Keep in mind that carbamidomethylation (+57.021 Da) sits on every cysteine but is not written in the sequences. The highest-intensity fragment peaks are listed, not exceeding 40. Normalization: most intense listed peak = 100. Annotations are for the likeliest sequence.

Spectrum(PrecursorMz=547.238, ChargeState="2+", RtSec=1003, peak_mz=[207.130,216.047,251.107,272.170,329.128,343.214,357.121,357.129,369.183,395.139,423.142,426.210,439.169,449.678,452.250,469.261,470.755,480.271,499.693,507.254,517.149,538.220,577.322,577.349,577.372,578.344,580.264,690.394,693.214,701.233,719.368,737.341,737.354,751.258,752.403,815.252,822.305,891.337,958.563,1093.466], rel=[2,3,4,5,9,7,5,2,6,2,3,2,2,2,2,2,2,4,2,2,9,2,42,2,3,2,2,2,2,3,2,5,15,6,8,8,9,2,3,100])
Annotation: 272.170 = y2 +PR, 343.214 = y3 +A, 480.271 = y4 +H, 577.322 = y5 +P, 737.354 = y6 +C, 369.183 = y6^2, 357.121 = b2 +Y[+79.9663]I, 517.149 = b3 +C, 751.258 = b5 +PH, 822.305 = b6 +A, 329.128 = a2, 538.220 = prec-H2O^2, 1093.466 = prec
Call: Y[+79.9663]ICPHAPR (99%)
Chemical formula: C45H69N14O14PS | Share of listed intensity explained: 74% | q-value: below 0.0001 | Protein's organism: Homo sapiens | Observed mass: 1092.461 Da | Residues the ladder does not order: Y1-I2, P7-R8

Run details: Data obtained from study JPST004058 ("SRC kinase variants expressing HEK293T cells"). The sample was prepared from Homo sapiens. The enzyme used for digestion was trypsin.